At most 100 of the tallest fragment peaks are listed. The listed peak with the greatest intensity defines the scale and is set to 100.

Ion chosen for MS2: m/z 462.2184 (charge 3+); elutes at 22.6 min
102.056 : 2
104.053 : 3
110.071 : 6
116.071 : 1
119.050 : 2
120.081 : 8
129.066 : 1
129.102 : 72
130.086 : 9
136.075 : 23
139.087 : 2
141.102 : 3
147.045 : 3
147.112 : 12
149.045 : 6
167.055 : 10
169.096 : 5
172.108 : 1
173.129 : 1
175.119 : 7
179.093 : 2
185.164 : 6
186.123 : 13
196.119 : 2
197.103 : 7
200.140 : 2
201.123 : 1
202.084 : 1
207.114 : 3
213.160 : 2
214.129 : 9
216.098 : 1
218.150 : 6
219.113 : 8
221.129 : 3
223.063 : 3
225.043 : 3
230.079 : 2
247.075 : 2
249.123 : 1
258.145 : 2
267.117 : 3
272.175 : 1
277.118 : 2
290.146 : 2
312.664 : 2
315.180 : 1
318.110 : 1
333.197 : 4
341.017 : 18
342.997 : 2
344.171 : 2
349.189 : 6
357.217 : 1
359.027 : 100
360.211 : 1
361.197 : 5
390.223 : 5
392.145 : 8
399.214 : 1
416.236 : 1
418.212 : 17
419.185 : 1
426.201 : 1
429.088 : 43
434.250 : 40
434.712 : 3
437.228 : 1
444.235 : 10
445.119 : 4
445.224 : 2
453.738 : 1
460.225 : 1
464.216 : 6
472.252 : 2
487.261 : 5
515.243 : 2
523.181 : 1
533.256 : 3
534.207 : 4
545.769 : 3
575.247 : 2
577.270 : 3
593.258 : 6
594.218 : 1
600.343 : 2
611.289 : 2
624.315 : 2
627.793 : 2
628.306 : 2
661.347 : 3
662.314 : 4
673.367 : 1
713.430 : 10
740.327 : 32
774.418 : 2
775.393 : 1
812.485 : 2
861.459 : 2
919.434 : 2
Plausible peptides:
#1 YMDNSLKEQEK	90%
Modifications: none
Calculated monoisotopic mass: 1383.6340 Da
Error: -0.5 ppm
Cleavages seen: 6 of 10
Order not shown by the fragments: D3-N4, S5-L6, E8-E10
Fragment matches:
147.112 y1
533.256 y4
661.347 y5
861.459 y7
545.769 y9++
611.289 y10++
129.102 y1-H2O
130.086 y1-NH3
258.145 y2-H2O
515.243 y4-H2O
267.117 a2
102.056 E immonium
104.053 M immonium
136.075 Y immonium

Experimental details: Proteolysis: trypsin. Data acquired on Q Exactive HF.